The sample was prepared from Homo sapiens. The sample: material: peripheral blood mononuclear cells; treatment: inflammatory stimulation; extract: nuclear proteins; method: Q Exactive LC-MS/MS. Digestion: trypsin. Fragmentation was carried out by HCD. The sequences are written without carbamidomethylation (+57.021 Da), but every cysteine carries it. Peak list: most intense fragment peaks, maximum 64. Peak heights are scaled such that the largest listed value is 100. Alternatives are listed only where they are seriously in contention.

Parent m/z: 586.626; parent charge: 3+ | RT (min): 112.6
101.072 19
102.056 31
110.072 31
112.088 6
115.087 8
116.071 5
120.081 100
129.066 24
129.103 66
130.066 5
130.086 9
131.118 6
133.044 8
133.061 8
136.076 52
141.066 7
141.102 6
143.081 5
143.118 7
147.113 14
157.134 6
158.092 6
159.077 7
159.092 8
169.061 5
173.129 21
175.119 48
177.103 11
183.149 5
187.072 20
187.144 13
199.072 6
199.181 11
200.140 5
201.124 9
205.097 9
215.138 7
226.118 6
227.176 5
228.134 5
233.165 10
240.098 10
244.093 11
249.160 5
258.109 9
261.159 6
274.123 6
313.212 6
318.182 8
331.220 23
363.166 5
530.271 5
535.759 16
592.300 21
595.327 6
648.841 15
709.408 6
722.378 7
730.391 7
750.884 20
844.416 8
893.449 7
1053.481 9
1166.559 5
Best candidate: AGEGFIICYSITDRR
How sure: very high
Mods: only the fixed ones; Theoretical neutral mass: 1756.8567 Da; Bonds covered: 8 of 14; Source protein: GTP-binding protein Rit1 (RIT1, Q92963); Location: 92-106; Organism: Homo sapiens; Order not shown by the fragments: A1-G2, C8-D13
Fragment ions:
101.072 19 a2
102.056 31 Imm-E
110.072 31 none
112.088 6 Imm-R-NH3
115.087 8 none
116.071 5 none
120.081 100 Imm-F
129.066 24 b2
129.103 66 none
130.066 5 none
130.086 9 none
131.118 6 none
133.044 8 Imm-C(cam)
133.061 8 none
136.076 52 Imm-Y
141.066 7 none
141.102 6 none
143.081 5 none
143.118 7 none
147.113 14 none
157.134 6 none
158.092 6 y1-NH3
159.077 7 int(GE-CO)
159.092 8 none
169.061 5 int(GE-H2O)
173.129 21 int(SI-CO)
175.119 48 y1
177.103 11 int(GF-CO)
183.149 5 none
187.072 20 int(GE)
187.144 13 int(IT-CO)
199.072 6 none
199.181 11 int(II-CO)
200.140 5 none
201.124 9 int(SI)
205.097 9 int(GF)
215.138 7 int(IT)
226.118 6 none
227.176 5 int(II)
228.134 5 none
233.165 10 int(FI-CO)
240.098 10 b3-H2O
244.093 11 int(GEG)
249.160 5 none
258.109 9 b3
261.159 6 int(FI)
274.123 6 int(IC)
313.212 6 y2-H2O
318.182 8 int(GFI)
331.220 23 y2
363.166 5 none
530.271 5 y4-NH3
535.759 16 y8 2+
592.300 21 y9 2+
595.327 6 none
648.841 15 y10 2+
709.408 6 none
722.378 7 y11 2+
730.391 7 y6-NH3
750.884 20 y12 2+
844.416 8 none
893.449 7 y7-NH3
1053.481 9 y8-NH3
1166.559 5 y9-NH3